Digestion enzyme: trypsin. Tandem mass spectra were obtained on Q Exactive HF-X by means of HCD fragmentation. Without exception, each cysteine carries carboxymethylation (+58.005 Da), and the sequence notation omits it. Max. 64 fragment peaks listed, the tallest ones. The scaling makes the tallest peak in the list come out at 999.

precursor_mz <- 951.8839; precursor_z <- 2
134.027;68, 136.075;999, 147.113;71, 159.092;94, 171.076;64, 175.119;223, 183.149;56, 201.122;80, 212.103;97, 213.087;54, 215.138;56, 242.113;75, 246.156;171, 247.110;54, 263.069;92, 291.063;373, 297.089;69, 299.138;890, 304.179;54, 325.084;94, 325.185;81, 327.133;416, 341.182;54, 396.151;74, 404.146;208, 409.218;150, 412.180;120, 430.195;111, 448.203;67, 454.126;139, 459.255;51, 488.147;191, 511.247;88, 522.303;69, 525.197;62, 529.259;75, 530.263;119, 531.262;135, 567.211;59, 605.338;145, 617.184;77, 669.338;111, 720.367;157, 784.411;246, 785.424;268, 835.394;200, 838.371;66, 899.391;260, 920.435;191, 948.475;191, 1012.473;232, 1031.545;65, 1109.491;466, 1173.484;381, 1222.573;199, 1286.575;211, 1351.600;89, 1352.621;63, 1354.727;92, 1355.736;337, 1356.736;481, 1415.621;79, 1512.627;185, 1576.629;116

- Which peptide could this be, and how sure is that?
  YYCELCLDDM(ox)LYAR (firm, 99%)

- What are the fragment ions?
  175.119 → y1
246.156 → y2
409.218 → y3
522.303 → y4
669.338 → y5
899.391 → y7
1012.473 → y8
1173.484 → y9
1286.575 → y10
1415.621 → y11
1576.629 → y12
327.133 → b2
488.147 → b3
617.184 → b4
605.338 → y5-CH4SO
720.367 → y6-CH4SO
835.394 → y7-CH4SO
948.475 → y8-CH4SO
1109.491 → y9-CH4SO
1222.573 → y10-CH4SO
1512.627 → y12-CH4SO
299.138 → a2
263.069 → internal DM(ox)
291.063 → internal CE
297.089 → internal YC-CO
325.084 → internal YC
404.146 → internal CEL
454.126 → internal YCE
567.211 → internal YCEL
136.075 → Imm-Y

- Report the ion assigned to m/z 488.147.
  The annotation at m/z 488.147 is b3, which stands for the first 3 residues (YYC), charge 1+.

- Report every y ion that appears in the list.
  y1, y2, y3, y4, y5, y7, y8, y9, y10, y11 and y12.

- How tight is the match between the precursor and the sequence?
  That is an error of +0.6 ppm, since the calculated m/z is 951.8834.